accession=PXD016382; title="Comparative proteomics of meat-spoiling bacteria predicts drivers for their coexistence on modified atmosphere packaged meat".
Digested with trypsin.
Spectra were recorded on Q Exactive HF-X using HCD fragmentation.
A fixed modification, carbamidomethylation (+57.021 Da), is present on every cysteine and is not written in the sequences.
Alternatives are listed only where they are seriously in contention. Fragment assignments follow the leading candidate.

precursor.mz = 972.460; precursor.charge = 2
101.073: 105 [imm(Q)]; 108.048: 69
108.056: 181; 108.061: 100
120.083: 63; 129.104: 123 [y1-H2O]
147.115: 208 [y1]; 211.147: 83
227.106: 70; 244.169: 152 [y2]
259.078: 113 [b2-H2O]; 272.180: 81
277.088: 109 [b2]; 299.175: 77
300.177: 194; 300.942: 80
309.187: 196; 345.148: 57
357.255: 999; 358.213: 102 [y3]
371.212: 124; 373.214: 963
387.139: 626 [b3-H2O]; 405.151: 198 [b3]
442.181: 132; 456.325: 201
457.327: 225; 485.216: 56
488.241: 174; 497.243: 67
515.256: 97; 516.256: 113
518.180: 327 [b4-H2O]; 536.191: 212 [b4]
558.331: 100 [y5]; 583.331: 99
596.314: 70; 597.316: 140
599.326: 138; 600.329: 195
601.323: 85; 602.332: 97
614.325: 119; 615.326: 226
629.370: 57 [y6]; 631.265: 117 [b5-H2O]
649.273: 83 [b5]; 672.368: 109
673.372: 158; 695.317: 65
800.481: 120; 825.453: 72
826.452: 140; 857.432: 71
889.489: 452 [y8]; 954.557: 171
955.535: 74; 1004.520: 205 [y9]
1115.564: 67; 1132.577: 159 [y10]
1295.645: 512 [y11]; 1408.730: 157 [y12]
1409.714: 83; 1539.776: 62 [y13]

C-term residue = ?
Lysine, i.e. K.

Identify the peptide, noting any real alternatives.
EM[Oxidation]QMIYQDPYASLNPK - confident, 99%

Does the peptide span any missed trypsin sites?
No missed sites.

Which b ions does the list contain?
b2, b3, b4 and b5.

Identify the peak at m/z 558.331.
The identity of the m/z 558.331 peak is y5: the last 5 residues (SLNPK), charge 1+.

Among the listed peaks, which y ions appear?
y1, y2, y3, y5, y6, y8, y9, y10, y11, y12 and y13.